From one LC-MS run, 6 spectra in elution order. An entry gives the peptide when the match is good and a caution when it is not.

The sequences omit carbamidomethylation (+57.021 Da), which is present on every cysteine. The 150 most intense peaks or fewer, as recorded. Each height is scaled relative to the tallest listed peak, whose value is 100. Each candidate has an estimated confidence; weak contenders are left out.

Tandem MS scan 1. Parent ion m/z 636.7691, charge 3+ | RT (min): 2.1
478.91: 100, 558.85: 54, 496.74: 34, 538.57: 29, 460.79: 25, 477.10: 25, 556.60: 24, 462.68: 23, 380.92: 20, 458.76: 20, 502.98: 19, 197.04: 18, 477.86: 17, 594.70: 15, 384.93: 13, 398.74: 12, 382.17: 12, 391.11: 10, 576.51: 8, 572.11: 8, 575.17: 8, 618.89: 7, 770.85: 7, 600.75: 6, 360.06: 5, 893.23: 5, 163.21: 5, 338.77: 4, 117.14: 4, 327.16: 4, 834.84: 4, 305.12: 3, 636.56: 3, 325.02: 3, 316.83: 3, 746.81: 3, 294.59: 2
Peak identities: nothing assigned
Candidate sequences: no peptide assigned

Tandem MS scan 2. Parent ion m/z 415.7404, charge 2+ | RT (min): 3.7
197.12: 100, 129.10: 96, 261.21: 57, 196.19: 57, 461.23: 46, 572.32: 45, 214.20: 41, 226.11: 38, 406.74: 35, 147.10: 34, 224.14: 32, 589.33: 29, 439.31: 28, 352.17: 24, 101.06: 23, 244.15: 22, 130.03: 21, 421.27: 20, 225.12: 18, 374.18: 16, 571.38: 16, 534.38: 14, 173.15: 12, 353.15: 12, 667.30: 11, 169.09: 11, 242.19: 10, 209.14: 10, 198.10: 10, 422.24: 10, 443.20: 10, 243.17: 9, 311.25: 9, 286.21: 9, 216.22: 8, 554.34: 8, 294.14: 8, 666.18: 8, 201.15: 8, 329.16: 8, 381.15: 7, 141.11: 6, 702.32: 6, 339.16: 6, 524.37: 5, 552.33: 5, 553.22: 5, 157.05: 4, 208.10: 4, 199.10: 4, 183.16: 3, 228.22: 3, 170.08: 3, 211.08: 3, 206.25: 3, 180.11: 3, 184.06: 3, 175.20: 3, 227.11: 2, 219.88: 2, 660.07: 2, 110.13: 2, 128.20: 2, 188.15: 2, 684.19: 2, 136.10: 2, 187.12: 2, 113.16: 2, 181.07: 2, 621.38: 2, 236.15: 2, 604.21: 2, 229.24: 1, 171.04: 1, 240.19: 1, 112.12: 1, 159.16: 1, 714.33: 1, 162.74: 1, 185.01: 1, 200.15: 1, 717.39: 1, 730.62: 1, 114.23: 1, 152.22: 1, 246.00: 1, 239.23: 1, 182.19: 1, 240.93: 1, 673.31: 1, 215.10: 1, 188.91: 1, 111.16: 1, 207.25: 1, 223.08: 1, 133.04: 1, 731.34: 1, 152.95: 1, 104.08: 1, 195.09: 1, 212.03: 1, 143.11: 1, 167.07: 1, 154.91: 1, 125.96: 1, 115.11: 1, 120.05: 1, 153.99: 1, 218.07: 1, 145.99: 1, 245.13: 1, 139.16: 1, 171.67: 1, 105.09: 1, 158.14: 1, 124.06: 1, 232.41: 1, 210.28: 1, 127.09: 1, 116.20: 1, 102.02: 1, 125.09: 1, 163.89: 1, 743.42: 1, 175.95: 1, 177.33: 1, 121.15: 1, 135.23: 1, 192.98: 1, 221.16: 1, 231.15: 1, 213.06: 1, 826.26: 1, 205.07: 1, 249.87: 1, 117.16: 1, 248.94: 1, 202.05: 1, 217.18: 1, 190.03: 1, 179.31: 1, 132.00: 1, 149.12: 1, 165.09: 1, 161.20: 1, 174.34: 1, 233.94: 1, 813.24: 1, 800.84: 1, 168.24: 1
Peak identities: 101.06 [a1], 129.10 [y1-H2O], 147.10 [y1], 214.20 [a2], 224.14 [b2-H2O], 242.19 [b2], 244.15 [y2-NH3], 261.21 [y2], 352.17 [b3-H2O], 374.18 [y3], 406.74 [precursor-H2O++], 439.31 [b4-H2O], 443.20 [y4-H2O], 461.23 [y4], 552.33 [b5-H2O], 572.32 [y5-NH3], 589.33 [y5], 667.30 [b6-NH3], 702.32 [y6]
Candidate sequences:
  QIQSLNK | strong, 95%
Calculated mass: 829.4658 Da | Share of listed intensity explained: 50% | Residues whose order the peaks leave open: none

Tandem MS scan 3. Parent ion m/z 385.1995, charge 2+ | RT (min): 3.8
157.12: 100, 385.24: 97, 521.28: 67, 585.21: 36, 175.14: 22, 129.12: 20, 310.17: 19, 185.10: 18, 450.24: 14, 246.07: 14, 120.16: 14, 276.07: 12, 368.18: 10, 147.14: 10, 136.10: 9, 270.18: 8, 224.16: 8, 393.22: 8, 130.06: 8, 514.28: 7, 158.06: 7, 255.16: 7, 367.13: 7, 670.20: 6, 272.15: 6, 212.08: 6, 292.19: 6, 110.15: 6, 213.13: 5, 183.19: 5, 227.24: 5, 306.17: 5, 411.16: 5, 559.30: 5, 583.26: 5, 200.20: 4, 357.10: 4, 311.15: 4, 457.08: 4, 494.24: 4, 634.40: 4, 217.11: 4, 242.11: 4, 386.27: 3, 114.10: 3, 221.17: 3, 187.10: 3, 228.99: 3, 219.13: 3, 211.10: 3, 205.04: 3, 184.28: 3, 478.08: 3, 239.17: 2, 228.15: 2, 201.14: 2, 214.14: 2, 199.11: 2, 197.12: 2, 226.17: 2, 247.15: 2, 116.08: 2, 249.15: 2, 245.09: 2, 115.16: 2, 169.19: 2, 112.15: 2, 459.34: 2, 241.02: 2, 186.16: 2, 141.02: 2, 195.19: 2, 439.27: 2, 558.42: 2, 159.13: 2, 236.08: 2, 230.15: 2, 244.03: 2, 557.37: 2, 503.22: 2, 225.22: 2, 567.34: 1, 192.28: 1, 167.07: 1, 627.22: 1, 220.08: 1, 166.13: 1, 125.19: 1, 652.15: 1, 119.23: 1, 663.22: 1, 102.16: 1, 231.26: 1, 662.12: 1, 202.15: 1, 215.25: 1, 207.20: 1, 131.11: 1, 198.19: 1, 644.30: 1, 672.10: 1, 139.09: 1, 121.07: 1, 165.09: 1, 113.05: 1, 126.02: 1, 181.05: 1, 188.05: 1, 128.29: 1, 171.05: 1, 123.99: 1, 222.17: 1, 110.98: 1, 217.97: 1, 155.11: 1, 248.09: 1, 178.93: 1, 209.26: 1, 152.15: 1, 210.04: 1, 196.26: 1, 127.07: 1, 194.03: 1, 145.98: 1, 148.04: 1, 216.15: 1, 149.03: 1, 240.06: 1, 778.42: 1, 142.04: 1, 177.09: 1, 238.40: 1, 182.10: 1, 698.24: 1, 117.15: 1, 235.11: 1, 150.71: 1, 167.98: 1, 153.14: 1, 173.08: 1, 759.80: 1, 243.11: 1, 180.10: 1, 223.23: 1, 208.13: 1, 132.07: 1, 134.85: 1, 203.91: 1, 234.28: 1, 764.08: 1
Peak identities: 129.12 [y1-H2O], 136.10 [Imm-Y], 147.14 [y1], 157.12 [a2], 185.10 [b2], 292.19 [y2-H2O], 310.17 [y2], 367.13 [y3], 514.28 [y4], 585.21 [y5]
Candidate sequences:
  ALAM(ox)GYK | weak, 45%
  AIAGM(ox)YK | very weak, 35%
The fragments do not clearly separate these candidates.

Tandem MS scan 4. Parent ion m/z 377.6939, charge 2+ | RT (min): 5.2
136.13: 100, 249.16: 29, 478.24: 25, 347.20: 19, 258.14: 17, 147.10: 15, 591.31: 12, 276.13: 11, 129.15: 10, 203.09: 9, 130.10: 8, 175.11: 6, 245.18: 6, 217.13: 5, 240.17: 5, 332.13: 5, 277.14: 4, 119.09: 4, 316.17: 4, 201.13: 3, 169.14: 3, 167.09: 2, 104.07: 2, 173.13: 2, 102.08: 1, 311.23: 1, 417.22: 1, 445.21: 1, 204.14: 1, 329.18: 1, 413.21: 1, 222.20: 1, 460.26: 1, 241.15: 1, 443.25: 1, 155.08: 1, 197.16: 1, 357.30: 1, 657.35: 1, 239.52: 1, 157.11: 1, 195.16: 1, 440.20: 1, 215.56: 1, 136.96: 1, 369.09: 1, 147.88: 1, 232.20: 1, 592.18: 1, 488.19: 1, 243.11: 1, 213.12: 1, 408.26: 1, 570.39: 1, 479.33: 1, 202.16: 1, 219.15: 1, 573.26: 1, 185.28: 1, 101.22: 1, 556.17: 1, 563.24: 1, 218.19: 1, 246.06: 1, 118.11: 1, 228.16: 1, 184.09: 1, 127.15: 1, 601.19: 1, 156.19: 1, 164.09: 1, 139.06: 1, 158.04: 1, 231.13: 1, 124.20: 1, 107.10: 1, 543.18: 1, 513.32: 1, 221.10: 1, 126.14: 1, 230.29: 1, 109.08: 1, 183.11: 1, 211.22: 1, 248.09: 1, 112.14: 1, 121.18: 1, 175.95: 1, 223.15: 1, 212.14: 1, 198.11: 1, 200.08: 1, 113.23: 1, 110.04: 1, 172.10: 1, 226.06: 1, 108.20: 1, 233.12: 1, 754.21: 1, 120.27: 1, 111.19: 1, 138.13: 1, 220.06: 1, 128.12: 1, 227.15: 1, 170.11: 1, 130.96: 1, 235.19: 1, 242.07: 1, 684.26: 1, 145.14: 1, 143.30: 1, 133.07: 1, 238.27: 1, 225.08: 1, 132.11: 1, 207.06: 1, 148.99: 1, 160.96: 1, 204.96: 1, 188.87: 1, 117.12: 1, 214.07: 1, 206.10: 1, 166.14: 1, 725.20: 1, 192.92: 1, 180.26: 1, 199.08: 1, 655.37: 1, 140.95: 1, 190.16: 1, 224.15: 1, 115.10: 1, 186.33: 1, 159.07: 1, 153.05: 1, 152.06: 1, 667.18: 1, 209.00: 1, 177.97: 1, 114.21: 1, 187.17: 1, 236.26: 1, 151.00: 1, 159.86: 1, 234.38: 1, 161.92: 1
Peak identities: nothing assigned
Candidate sequences: not identified

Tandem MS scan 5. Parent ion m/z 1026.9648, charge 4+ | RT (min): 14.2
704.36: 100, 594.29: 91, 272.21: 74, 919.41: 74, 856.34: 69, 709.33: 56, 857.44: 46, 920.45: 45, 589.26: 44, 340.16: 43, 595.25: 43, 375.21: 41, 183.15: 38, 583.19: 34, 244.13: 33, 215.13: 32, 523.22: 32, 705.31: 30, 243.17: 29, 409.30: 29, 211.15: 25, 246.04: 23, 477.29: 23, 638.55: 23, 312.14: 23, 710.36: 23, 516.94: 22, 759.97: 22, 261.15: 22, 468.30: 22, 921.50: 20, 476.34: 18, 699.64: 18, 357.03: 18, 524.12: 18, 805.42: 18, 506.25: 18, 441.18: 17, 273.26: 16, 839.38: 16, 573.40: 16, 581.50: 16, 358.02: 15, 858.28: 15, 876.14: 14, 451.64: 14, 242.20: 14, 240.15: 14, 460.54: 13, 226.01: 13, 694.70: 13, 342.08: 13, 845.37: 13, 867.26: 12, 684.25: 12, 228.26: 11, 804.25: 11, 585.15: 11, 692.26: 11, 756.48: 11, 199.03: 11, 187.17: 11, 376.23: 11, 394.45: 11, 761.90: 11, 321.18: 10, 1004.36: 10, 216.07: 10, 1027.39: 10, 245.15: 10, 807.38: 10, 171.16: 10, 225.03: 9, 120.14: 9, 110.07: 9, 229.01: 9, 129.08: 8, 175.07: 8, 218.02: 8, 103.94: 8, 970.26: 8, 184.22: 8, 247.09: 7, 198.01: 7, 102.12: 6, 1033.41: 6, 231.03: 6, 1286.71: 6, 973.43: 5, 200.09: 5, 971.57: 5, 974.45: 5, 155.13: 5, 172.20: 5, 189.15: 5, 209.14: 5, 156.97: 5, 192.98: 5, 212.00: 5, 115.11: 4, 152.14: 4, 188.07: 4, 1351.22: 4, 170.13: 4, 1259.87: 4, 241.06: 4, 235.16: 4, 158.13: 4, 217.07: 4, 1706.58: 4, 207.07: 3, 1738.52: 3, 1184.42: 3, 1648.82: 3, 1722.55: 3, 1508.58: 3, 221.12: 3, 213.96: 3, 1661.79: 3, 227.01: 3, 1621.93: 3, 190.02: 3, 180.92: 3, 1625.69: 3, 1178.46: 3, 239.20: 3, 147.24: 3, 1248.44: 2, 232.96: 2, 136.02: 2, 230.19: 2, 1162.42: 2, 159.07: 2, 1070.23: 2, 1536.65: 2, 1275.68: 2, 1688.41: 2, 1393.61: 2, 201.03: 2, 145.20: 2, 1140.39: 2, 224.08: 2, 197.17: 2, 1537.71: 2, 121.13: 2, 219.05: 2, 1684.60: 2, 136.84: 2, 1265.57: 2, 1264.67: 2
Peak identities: 103.94 [Imm-M], 110.07 [Imm-H], 120.14 [Imm-F], 129.08 [a1], 136.02 [Imm-Y], 175.07 [y1], 189.15 [b3++], 272.21 [y2], 409.30 [y3], 460.54 [b8++], 476.34 [b4], 506.25 [y4-NH3], 516.94 [b9++], 523.22 [y4], 581.50 [b10++], 589.26 [b5], 594.29 [y5], 595.25 [y5 isotope], 638.55 [b11++], 692.26 [y6-NH3], 704.36 [b6], 705.31 [b6 isotope], 709.33 [y6], 710.36 [y6 isotope], 805.42 [b7], 839.38 [y7-NH3], 856.34 [y7], 857.44 [y7 isotope], 919.41 [b8], 920.45 [b8 isotope], 1178.46 [y20++], 1275.68 [b11], 1648.82 [b14]
Candidate sequences:
  RYGVLDTNIENMELTPLEQDDEDDDNTLFDANHPR | very strong, 99%
Calculated mass: 4103.8291 Da | Share of listed intensity explained: 46% | Residues whose order the peaks leave open: R1-G3, M12-L14, P16-L28

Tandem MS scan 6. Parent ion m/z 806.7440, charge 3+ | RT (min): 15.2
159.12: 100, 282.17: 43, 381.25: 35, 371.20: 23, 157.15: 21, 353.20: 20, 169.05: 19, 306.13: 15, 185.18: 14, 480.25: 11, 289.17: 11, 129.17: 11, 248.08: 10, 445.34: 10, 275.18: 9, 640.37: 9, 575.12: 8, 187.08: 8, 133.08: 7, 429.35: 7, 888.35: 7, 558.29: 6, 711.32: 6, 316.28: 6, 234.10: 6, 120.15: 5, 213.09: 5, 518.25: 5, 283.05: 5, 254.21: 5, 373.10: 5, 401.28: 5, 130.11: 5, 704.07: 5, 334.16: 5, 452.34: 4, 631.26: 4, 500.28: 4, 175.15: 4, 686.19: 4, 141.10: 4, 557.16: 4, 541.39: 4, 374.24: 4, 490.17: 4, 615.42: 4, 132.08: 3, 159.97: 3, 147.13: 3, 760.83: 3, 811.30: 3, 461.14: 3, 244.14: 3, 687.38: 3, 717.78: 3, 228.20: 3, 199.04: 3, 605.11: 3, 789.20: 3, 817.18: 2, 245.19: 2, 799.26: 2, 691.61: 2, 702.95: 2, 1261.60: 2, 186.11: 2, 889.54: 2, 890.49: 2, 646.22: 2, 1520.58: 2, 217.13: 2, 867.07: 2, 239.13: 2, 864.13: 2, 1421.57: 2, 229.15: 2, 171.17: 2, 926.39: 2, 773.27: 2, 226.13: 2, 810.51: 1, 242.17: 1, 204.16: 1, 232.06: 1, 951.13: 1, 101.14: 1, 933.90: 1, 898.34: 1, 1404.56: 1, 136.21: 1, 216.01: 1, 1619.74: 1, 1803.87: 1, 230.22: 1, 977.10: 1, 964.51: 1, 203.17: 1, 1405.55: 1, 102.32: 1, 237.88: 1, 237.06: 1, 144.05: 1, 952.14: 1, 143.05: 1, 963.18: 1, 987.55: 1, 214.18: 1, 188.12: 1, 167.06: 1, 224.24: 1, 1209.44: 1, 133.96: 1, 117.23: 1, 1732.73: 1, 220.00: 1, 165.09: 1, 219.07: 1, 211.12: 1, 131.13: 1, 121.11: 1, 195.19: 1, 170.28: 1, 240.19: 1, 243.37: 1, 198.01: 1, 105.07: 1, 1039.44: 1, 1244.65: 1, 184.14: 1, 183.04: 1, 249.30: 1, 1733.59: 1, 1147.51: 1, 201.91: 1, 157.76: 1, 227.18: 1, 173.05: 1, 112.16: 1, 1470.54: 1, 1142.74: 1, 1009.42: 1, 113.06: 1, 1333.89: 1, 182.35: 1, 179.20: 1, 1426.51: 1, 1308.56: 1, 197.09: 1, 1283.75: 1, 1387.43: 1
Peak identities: 120.15 [Imm-F], 129.17 [y1-H2O], 147.13 [y1], 157.15 [a2], 159.12 [Imm-W], 185.18 [b2], 275.18 [y2], 353.20 [b3-H2O], 371.20 [b3], 445.34 [y4], 500.28 [b4-H2O], 518.25 [b4], 541.39 [y5-NH3], 558.29 [y5], 615.42 [b5], 631.26 [y11++], 711.32 [y12++], 760.83 [y13++], 1261.60 [y11], 1520.58 [y13]
Candidate sequences:
  ALWFPALVVCPDCSDEIAVKK | very strong, 99%
Calculated mass: 2417.2123 Da | Share of listed intensity explained: 40% | Residues whose order the peaks leave open: A1-L2, A6-V8, P11-E16, A18-V19

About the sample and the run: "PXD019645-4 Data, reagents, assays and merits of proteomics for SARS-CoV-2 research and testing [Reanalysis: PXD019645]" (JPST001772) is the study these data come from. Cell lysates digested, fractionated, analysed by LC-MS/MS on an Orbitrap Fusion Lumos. Enzymatic digestion was performed using trypsin. The mass spectrometer used for acquisition was Orbitrap Fusion Lumos. The fragment scans are low resolution (about ±0.5 m/z).